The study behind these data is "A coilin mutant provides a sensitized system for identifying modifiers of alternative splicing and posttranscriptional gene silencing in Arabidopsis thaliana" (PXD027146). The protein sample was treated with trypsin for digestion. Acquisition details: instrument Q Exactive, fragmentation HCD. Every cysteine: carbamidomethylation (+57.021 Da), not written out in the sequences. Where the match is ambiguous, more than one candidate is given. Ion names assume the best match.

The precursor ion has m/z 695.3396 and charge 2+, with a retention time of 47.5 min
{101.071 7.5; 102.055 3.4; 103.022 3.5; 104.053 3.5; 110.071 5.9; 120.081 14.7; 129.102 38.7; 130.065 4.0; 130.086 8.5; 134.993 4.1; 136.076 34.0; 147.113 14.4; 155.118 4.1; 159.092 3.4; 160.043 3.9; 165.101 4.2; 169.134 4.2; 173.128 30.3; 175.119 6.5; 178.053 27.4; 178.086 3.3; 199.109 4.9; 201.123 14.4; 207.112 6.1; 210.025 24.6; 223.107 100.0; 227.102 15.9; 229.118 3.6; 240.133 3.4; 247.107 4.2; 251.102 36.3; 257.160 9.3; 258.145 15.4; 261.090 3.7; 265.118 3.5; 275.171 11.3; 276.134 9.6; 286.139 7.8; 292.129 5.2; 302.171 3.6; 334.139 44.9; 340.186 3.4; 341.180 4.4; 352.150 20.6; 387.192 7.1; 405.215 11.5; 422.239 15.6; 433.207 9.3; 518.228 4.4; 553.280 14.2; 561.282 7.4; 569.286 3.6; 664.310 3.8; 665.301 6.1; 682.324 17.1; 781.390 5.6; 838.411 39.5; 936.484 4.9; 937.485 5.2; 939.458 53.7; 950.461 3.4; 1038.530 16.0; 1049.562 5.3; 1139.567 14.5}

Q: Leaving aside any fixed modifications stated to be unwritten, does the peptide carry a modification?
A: Nope.

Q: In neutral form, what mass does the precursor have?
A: Result 1388.665 Da; calc: (m/z − 1.00728) × 2.

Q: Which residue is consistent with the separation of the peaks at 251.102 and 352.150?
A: The step is 101.048; threonine (T) has residue mass 101.048 and matches it.

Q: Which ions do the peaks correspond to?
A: immonium Q 101.071, immonium E 102.055, immonium M 104.053, immonium F 120.081, y1-H2O 129.102, y1-NH3 130.086, immonium Y 136.076, y1 147.113, internal-TV-CO 173.128, internal-TV 201.123, a2 223.107, internal-VE 229.118, internal-YT-H2O 247.107, b2 251.102, y2-H2O 257.160, y2-NH3 258.145, internal-EM 261.090, internal-YT 265.118, y2 275.171, internal-FQ 276.134, internal-GVE 286.139, internal-TVT 302.171, b3-H2O 334.139, b3 352.150, y3-NH3 405.215, y3 422.239, b4-H2O 433.207, y4 553.280, y10-H2O²⁺ 561.282, y5-H2O 664.310, y5-NH3 665.301, y5 682.324, y6 781.390, y7 838.411, y8 939.458, y9 1038.530, y10 1139.567

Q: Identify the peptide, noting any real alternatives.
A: SYTVTGVEMFQK
Confidence in the match: 0.99

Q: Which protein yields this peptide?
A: Elongation factor Tu, chloroplastic (TUFA, P17745), residues 330 to 341; the same sequence is also encoded elsewhere (other genes: 1).

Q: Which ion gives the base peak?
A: The ion a2 gives the peak at m/z 223.107; it corresponds to the first 2 residues (SY), charge 1+, minus CO.

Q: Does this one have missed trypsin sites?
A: The peptide contains none.

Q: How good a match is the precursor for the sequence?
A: The error is 0.0 ppm relative to the theoretical m/z of 695.3396.